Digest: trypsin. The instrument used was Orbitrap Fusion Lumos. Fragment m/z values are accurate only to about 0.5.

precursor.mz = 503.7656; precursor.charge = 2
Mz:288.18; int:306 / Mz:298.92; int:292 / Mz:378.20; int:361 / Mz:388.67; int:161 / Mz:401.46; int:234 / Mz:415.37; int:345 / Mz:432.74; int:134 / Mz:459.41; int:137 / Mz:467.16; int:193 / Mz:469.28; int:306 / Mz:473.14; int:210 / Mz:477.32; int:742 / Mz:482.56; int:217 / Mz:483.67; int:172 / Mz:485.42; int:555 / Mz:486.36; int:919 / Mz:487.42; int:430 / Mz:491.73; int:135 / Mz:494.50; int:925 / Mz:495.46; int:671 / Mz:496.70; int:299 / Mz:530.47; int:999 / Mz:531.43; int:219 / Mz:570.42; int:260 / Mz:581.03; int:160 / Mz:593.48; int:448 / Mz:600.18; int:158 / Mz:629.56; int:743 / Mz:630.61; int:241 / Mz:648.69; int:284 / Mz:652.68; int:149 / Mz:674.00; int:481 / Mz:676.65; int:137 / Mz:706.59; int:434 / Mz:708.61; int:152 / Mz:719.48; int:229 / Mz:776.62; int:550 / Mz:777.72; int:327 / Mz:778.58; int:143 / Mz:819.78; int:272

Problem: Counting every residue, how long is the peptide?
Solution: 8 residues.

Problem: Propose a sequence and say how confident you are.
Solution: DDFVELLR
Confidence: very strong, 98%
Lower-ranked matches: n/a

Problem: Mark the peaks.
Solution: y2 = 288.18; b3 = 378.20; y3 = 401.46; b4-18 = 459.41; b4 = 477.32; y4 = 530.47; y4+i = 531.43; y5 = 629.56; y5+i = 630.61; b6 = 719.48; y6 = 776.62; y6+i = 777.72

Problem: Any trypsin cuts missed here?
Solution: No, none.

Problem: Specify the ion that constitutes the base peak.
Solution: m/z 530.47 corresponds to y4, i.e. the last 4 residues (ELLR), charge 1+.